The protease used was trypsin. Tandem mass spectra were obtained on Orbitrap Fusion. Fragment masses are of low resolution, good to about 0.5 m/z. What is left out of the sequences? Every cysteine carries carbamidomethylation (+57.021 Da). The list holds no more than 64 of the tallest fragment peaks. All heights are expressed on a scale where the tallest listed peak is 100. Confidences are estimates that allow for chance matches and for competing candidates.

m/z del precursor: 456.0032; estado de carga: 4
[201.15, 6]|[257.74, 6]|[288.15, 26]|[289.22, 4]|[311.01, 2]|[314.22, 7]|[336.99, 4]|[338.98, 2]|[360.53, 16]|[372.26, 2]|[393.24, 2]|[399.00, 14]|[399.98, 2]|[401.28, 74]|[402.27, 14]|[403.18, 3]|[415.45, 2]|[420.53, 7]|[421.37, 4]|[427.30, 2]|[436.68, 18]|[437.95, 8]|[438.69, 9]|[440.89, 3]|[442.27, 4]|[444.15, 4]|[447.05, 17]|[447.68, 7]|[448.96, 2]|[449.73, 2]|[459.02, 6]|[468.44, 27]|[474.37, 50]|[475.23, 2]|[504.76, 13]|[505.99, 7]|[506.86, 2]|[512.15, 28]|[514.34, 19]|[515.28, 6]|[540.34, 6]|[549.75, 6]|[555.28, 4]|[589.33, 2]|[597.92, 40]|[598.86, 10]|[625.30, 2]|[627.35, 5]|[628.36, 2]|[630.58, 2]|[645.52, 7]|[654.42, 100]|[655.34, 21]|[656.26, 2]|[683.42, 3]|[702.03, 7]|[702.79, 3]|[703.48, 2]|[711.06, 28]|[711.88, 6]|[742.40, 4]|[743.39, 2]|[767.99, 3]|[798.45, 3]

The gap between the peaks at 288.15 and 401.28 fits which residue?
gap=113.13; residue=leucine or isoleucine (L/I); residue mass=113.08

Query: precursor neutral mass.
From (m/z − 1.00728) × 4 we get 1819.984 Da.

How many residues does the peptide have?
Residues: 15.

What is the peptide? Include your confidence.
KHEDEIQQADLLLIR [99%]

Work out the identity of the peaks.
288.15 y2
360.53 b9³⁺
399.00 b10³⁺ or y7-NH3²⁺
401.28 y3
402.27 y3 isotope
436.68 b11³⁺
474.37 b12³⁺
504.76 b8²⁺
512.15 b13³⁺
514.34 y4
515.28 y4 isotope
540.34 b9²⁺
597.92 b10²⁺
627.35 y5
628.36 y5 isotope
654.42 b11²⁺
711.06 b12²⁺
742.40 y6
743.39 y6 isotope

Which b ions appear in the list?
b8, b9, b10, b11, b12 and b13.

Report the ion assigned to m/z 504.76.
At m/z 504.76 the ion is b8²⁺, which denotes the first 8 residues (KHEDEIQQ), charge 2+.